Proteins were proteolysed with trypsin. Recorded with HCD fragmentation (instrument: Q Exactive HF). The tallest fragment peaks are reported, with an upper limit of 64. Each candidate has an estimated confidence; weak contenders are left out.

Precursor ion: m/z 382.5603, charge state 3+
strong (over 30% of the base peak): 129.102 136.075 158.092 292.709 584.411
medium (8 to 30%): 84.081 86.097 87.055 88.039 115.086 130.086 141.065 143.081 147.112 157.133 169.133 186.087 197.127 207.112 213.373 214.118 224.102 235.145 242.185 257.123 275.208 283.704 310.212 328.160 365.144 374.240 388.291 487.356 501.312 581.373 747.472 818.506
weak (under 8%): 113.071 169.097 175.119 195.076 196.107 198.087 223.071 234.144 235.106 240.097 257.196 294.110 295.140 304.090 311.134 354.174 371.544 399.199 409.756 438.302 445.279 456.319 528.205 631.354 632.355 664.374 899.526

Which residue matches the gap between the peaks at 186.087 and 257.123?
The residue matching the gap of 71.036 is alanine (A), residue mass 71.037.

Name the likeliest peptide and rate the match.
NAAAAYPVIKK
Estimated probability: 99%
Also possible: n/a

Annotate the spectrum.
immonium Y (136.075), y5 (584.411), y1-H2O (129.102), a2 (158.092), y5++ (292.709), int(AA) (143.081), immonium K-NH3 (84.081), y1 (147.112), y6++ (374.240), b2 (186.087), y3 (388.291), int(AA-CO) (115.086), int(AY-CO) (207.112), immonium L/I (86.097), int(AAA) (214.118), a1 (87.055), int(PV) (197.127), y2 (275.208), int(IK) (242.185), y4 (487.356), y6 (747.472), int(PVI) (310.212), b3 (257.123), int(PV-CO) (169.133), y7 (818.506), y1-NH3 (130.086), b4 (328.160), b3-NH3 (240.097), b5 (399.199), y7++ (409.756), y2-H2O (257.196), b4-NH3 (311.134), int(AY) (235.106), int(PVIK) (438.302), y8++ (445.279)

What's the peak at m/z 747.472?
The annotation at m/z 747.472 is y6, which stands for the last 6 residues (YPVIKK), charge 1+.

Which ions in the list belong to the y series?
y1, y2, y3, y4, y5, y6, y7 and y8.